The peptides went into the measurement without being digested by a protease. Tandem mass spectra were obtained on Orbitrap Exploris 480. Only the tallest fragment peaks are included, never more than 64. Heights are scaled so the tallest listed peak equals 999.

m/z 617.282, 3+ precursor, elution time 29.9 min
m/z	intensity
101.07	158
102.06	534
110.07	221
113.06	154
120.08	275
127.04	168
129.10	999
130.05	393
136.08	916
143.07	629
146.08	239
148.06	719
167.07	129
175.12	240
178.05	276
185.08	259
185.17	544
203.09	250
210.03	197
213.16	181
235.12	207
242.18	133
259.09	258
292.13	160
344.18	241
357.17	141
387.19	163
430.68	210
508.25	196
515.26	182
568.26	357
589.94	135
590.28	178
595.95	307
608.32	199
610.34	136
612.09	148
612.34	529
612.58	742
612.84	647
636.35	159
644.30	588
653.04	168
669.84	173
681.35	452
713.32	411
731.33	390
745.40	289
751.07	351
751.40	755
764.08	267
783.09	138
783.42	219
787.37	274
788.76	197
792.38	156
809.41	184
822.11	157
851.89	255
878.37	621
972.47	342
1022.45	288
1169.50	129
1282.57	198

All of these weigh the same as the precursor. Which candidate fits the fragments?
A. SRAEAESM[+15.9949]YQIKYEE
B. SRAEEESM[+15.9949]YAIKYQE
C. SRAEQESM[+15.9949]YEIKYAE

A
Matched ions (b and y): 13 for A, 3 for B and 2 for C.

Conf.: confident, 99%
Labelled peaks: 148.06 is y1, 568.26 is y4, 681.35 is y5, 809.41 is y6, 972.47 is y7, 515.26 is b5, 644.30 is b6, 731.33 is b7, 878.37 is b8, 1169.50 is b10, 1282.57 is b11, 787.37 is b13++, 851.89 is b14++, 130.05 is y1-H2O, 259.09 is y2-H2O, 792.38 is y6-NH3, 713.32 is b7-H2O, 357.17 is b7-H2O++, 430.68 is b8-H2O++, 595.95 is parent-CH4SO+++, 101.07 is Q immonium, 102.06 is E immonium, 136.08 is Y immonium